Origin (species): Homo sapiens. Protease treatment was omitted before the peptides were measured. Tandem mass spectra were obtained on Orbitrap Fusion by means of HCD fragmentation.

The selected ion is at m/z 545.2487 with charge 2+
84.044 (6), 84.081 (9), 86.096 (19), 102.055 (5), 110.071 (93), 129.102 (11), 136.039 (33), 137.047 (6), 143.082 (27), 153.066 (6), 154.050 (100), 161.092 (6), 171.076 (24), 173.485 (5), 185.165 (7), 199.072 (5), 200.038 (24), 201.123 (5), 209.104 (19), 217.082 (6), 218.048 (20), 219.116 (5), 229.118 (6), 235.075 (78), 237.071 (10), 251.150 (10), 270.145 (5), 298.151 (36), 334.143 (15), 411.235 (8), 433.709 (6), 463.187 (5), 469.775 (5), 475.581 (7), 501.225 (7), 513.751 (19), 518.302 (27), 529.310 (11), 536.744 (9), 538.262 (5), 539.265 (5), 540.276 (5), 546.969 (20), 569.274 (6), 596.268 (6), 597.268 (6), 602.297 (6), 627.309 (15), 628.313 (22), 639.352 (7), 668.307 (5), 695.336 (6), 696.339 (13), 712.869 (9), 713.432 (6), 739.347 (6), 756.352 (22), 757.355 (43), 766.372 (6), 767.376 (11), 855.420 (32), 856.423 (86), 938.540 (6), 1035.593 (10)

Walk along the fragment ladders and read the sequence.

Charge 2+ and m/z 545.2487 put the neutral mass of the precursor at 1088.483 Da.

y series from the C-terminal end, starting value H2O + H+ (19.018):
y2 161.092: +142.074 = perhaps A + A
y3 298.151: +137.059 = H
y4 411.235: +113.084 = L/I
y5 540.276: +129.041 = E
y6 627.309: +87.033 = S
y7 756.352: +129.043 = E
y8 855.420: +99.068 = V
Step from the last y ion to MH+: 234.07 = tentatively M(+15.99) + S, order unknown

With a proton (1.007) as the starting point, the b ladder from the N-terminus reads:
b2 235.075: +234.068 = tentatively C + M, or M(+15.99) + S, order unknown
b3 334.143: +99.068 = V
b4 463.187: +129.044 = E

What the steps support is (234.068 Da)VESELH(142.074 Da); they leave the rest open. L = Leu or Ile.

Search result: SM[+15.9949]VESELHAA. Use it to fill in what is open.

234.068 = SM[+15.9949] (calculated 234.067)
142.074 = AA (calculated 142.074)
Its calculated mass is 1088.481 Da, and the precursor gives 1088.483.

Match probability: 99%
Ion assignments:
- imm H, 110.071
- b2, 235.075
- y3, 298.151
- y8, 855.420
- y2-H2O, 143.082
- b2-CH4SO, 171.076
- y7, 756.352
- imm L/I, 86.096
- y6, 627.309
- b3, 334.143
- y4, 411.235
- y2, 161.092
- imm E-H2O, 84.044
- y5, 540.276
- b4, 463.187
- b3-CH4SO, 270.145
- imm E, 102.055